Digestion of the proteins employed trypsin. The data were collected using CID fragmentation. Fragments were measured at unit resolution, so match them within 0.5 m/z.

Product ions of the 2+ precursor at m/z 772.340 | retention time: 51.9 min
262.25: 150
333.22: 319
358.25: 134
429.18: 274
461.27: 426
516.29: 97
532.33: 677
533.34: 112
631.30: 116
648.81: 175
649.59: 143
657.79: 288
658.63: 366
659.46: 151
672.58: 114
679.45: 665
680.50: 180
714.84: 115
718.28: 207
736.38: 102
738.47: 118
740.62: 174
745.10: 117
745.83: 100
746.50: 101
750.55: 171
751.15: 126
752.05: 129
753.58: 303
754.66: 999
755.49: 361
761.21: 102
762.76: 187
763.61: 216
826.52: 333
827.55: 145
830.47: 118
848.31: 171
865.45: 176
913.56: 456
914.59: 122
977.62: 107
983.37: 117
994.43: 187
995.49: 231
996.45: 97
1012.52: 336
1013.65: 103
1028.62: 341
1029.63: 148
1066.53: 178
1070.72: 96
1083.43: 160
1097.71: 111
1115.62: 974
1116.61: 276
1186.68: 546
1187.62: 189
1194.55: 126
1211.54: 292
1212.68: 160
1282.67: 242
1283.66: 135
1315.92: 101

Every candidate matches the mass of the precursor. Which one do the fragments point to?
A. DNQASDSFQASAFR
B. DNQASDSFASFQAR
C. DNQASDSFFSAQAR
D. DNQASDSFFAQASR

DNQASDSFFAQASR (D). Number of matched b and y ions: 14 for A, 14 for B, 16 for C and 22 for D.

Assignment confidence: 99%
Annotation: 262.25 y2 | 333.22 y3 | 461.27 y4 | 532.33 y5 | 679.45 y6 | 826.52 y7 | 913.56 y8 | 1028.62 y9 | 1115.62 y10 | 1186.68 y11 | 358.25 b3 | 429.18 b4 | 516.29 b5 | 631.30 b6 | 718.28 b7 | 865.45 b8 | 1012.52 b9 | 1083.43 b10 | 1211.54 b11 | 1282.67 b12 | 848.31 b8-NH3 | 994.43 b9-H2O | 995.49 b9-NH3 | 1066.53 b10-NH3 | 1194.55 b11-NH3 | 763.61 prec-H2O++ | 533.34 y5 isotope | 680.50 y6 isotope | 827.55 y7 isotope | 914.59 y8 isotope | 996.45 b9-NH3 isotope | 1013.65 b9 isotope | 1029.63 y9 isotope | 1116.61 y10 isotope | 1187.62 y11 isotope | 1212.68 b11 isotope | 1283.66 b12 isotope